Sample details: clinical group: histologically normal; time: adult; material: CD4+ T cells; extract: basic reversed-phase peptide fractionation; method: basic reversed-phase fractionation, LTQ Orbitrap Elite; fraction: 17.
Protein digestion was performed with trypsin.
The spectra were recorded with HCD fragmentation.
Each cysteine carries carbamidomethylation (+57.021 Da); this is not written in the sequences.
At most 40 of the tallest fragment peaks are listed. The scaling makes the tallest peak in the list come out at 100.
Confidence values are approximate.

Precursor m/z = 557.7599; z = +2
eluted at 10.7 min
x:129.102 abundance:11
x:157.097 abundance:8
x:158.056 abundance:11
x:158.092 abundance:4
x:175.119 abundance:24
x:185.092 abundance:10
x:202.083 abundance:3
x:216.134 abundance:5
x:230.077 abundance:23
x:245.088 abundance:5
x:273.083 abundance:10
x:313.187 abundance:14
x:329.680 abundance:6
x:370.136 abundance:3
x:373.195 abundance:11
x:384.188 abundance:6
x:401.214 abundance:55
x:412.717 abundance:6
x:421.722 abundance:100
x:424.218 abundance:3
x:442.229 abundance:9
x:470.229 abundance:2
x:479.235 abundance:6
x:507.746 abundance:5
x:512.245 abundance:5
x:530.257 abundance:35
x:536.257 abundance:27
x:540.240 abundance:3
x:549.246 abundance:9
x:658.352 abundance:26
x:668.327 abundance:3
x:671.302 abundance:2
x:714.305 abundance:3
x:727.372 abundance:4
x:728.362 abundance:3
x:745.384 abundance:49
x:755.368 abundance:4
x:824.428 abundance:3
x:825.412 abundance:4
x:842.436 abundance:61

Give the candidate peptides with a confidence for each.
[Carbamyl]-GGDPSKEPER
Probability: 0.99

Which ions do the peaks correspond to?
{"y1": 175.119, "y3": 401.214, "y4": 530.257, "y5": 658.352, "y5^2+": 329.680, "y6": 745.384, "y6^2+": 373.195, "y7": 842.436, "y7^2+": 421.722, "y8^2+": 479.235, "y9^2+": 507.746, "b2": 158.056, "b3": 273.083, "b4": 370.136, "b7": 714.305, "y1-NH3": 158.092, "y3-NH3": 384.188, "y4-H2O": 512.245, "y6-H2O": 727.372, "y6-NH3": 728.362, "y7-H2O": 824.428, "y7-NH3": 825.412, "y7-H2O^2+": 412.717, "y8-H2O^2+": 470.229, "a3": 245.088, "p-NH3^2+": 549.246, "internal PS-CO": 157.097, "internal PS": 185.092, "internal SK": 216.134, "internal PSK": 313.187, "internal PSKE": 442.229, "internal PSKEPE": 668.327}